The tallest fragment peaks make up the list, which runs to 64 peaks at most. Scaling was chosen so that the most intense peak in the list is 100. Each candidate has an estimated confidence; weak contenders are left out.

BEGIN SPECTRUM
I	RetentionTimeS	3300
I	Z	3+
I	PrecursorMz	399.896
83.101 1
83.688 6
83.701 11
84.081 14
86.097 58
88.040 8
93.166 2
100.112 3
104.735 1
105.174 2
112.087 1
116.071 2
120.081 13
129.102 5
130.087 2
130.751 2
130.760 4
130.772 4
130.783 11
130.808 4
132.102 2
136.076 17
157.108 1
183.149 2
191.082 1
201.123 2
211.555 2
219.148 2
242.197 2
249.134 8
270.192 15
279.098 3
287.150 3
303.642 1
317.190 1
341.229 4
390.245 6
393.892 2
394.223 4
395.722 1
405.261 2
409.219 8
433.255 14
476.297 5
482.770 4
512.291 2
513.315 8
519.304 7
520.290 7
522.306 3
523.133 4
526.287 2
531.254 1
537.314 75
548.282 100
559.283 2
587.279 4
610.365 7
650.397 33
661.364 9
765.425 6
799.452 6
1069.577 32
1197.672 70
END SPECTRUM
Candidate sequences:
1. RIYDIFRSK [almost certain]
Modified residues: none
Formula: C55H88N16O14
Monoisotopic mass: 1196.6666 Da
Share of listed intensity explained: 75%
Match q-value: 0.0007
From protein: AMP deaminase 3 (AMPD3, Q01432)
Observed mass: 1196.666 Da
Peak identities: 84.081 Imm-K-NH3, 86.097 Imm-L/I, 88.040 Imm-D, 112.087 Imm-R-NH3, 120.081 Imm-F, 129.102 y1-H2O, 130.087 y1-NH3, 136.076 Imm-Y, 242.197 a2, 270.192 b2, 279.098 int YD, 317.190 y5-NH3(2+), 390.245 y3, 393.892 precursor-H2O(3+), 394.223 precursor-NH3(3+), 405.261 a3, 433.255 b3, 482.770 b7(2+), 519.304 y4-H2O, 520.290 y4-NH3, 526.287 b8(2+), 531.254 b4-NH3, 537.314 y4, 548.282 b4, 650.397 y5, 661.364 b5, 765.425 y6, 1197.672 precursor

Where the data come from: Origin (species): Homo sapiens. Sample details: material: lung tumor tissue; clinical group: non-small cell lung carcinoma; extract: MHC class I immunoprecipitation (W6/32), eluted peptides. Digestion enzyme: none used. Source instrument: orbitrap.